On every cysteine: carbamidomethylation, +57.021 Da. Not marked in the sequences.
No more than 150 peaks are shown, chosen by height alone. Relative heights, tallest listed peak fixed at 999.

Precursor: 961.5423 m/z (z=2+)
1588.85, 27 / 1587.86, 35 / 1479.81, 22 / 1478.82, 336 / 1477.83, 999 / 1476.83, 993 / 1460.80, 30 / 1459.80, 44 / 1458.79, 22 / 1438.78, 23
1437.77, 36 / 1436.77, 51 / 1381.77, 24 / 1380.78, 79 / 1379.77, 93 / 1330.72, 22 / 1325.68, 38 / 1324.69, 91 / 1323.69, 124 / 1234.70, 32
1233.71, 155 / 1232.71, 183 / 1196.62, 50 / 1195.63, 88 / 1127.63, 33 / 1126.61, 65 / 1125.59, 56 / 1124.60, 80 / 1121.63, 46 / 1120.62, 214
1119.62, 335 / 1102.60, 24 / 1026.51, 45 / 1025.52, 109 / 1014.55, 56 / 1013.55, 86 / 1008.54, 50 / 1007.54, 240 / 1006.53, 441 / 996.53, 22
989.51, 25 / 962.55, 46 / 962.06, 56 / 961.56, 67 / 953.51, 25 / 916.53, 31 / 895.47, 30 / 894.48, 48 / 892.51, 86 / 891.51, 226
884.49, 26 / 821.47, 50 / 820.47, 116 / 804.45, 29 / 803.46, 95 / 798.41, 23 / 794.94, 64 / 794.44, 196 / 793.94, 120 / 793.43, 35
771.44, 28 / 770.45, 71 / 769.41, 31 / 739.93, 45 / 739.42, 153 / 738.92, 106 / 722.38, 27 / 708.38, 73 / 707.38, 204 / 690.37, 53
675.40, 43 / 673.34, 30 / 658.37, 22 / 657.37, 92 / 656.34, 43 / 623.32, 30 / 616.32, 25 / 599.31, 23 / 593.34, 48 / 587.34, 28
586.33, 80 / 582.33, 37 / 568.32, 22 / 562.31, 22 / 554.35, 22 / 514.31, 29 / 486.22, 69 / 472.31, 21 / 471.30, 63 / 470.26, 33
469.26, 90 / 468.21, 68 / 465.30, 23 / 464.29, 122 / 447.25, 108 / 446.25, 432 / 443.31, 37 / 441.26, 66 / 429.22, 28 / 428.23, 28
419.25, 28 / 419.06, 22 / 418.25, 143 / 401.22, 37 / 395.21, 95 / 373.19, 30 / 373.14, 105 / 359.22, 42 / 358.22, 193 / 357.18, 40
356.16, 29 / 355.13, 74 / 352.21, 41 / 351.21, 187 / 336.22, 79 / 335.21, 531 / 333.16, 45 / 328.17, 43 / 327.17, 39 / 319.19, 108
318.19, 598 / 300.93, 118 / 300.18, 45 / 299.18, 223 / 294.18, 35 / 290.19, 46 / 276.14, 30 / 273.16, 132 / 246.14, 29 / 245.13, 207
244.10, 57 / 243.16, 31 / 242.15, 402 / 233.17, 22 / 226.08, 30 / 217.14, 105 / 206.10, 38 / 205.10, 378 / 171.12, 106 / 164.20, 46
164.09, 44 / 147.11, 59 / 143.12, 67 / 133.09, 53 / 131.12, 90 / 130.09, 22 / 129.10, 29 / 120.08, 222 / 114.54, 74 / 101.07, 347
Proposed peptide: FGLQPFLIDAINEIGFK [almost certain]
Theoretical neutral mass: 1921.0349 Da
Bond coverage: 15 of 16
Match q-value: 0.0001
Protein: DEAD-box ATP-dependent RNA helicase CshB (cshB, A0A2R8A1F1)
Residues: 8-24
Order not fixed by the main ion series: F1-G2
Peak labels: imm(Q) at 101.07; imm(F) at 120.08; y1-H2O at 129.10; y1-NH3 at 130.09; GL-CO internal at 143.12; y1 at 147.11; GL internal at 171.12; b2 at 205.10; b2 iso1 at 206.10; PF-CO internal at 217.14; NE-H2O internal at 226.08; LQ internal at 242.15; LQ internal iso1 at 243.16; NE internal at 244.10; PF internal at 245.13; PF internal iso1 at 246.14; a3 at 290.19; y2 at 294.18; GLQ internal at 299.18; GLQ internal iso1 at 300.18; b3 at 318.19; b3 iso1 at 319.19; y3 at 351.21; y3 iso1 at 352.21; INE internal at 357.18; PFL internal at 358.22; PFL internal iso1 at 359.22; QPF internal at 373.19; a4 at 418.25; a4 iso1 at 419.25; b4-H2O at 428.23; b4-NH3 at 429.22; b4 at 446.25; b4 iso1 at 447.25; y4 at 464.29; y4 iso1 at 465.30; PFLI internal at 471.30; PFLI internal iso1 at 472.31; PFLID internal at 586.33; PFLID internal iso1 at 587.34; y5 at 593.34; PFLIDA internal at 657.37; PFLIDA internal iso1 at 658.37; b6-NH3 at 673.34; b6 at 690.37; y6 at 707.38; y6 iso1 at 708.38; y13²⁺ at 738.92; y13²⁺ iso1 at 739.42; y14-H2O²⁺ at 793.94; y14-H2O²⁺ iso1 at 794.44; y14-H2O²⁺ iso2 at 794.94; b7 at 803.46; y7 at 820.47; y7 iso1 at 821.47; y8 at 891.51; y8 iso1 at 892.51; b8 at 916.53; y9-NH3 at 989.51; y9 at 1006.53; y9 iso1 at 1007.54; y9 iso2 at 1008.54; b9-H2O at 1013.55; b9-H2O iso1 at 1014.55; b10 at 1102.60; y10 at 1119.62; y10 iso1 at 1120.62; y10 iso2 at 1121.63; y11 at 1232.71; y11 iso1 at 1233.71; y11 iso2 at 1234.70; y12 at 1379.77; y12 iso1 at 1380.78; y12 iso2 at 1381.77; b13 at 1458.79; y13-NH3 at 1459.80; y13-NH3 iso1 at 1460.80; y13 at 1476.83; y13 iso1 at 1477.83; y13 iso2 at 1478.82; y14-NH3 at 1587.86

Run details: Experimental condition: material: bacterial cells; medium: meat simulation medium; time: exponential growth phase. The digestion used trypsin. Acquisition details: instrument Q Exactive HF-X, fragmentation HCD.